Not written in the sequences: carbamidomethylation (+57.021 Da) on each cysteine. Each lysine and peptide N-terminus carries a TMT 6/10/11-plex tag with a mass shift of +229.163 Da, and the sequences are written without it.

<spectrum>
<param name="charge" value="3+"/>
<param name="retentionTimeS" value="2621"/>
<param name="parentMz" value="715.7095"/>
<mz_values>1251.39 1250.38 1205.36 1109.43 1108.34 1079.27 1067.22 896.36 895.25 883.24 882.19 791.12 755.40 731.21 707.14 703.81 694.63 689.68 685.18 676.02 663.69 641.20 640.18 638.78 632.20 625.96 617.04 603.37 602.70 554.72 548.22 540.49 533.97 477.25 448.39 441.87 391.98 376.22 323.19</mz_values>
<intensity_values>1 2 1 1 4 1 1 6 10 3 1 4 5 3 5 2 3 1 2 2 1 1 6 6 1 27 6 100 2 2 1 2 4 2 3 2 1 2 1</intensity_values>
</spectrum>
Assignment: SPSPSPLPSPSPGSGPSAGPR
Conf.: fairly high, 90%
Close rivals: none
Formula: C90[13C]4H150N25[15N]O31; Theoretical neutral mass: 2144.1065 Da; Bond coverage: 4 of 20; Source protein: SH3 and multiple ankyrin repeat domains protein 3 (Shank3, Q4ACU6); Protein positions: 1636-1656; Organism: Mus musculus
Ions assigned: 441.87 [y10²⁺]; 533.97 [y12²⁺]; 625.96 [y14²⁺]; 685.18 [b5]; 731.21 [y16²⁺]; 895.25 [b7]; 896.36 [b7+i]

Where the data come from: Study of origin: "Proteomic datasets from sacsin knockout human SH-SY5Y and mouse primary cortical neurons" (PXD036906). Organism of origin: Mus musculus. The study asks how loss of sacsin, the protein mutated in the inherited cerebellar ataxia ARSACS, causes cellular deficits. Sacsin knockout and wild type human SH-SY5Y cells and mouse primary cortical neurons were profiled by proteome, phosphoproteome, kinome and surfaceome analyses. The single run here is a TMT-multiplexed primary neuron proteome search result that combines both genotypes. Enzyme used for proteolysis: trypsin. How were the ions fragmented? By CID. Low-resolution MS/MS; allow 0.5 m/z on fragment masses.